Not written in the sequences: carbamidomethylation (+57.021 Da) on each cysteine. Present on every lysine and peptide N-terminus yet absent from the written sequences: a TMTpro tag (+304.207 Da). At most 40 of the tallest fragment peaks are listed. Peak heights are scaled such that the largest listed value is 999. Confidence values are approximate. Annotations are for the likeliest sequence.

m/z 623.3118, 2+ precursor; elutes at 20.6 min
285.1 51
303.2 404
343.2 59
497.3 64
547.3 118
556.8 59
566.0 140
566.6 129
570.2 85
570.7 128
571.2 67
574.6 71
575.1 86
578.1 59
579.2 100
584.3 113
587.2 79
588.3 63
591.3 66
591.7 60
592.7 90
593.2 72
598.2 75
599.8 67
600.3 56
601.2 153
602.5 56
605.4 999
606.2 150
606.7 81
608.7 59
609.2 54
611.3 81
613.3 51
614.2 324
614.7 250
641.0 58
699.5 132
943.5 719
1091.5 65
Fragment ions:
ion	m/z
y2-H2O	285.1
y2	303.2
y4	547.3
b3	584.3
prec-H2O²⁺	614.2
b4	699.5
b6	943.5
Likeliest peptide: HAADEDQR - 90%
Modifications: only the fixed ones
Matched intensity: 33%
Taxon: Streptomyces formicae
Observed mass: 1244.609 Da
Order not shown by the fragments: H1-A3, E5-D6, Q7-R8

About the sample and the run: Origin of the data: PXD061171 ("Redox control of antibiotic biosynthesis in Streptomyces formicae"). Species sampled: Streptomyces formicae. The digesting enzyme was trypsin. These are CID spectra acquired on Orbitrap Eclipse. Fragments were measured at unit resolution, so match them within 0.5 m/z.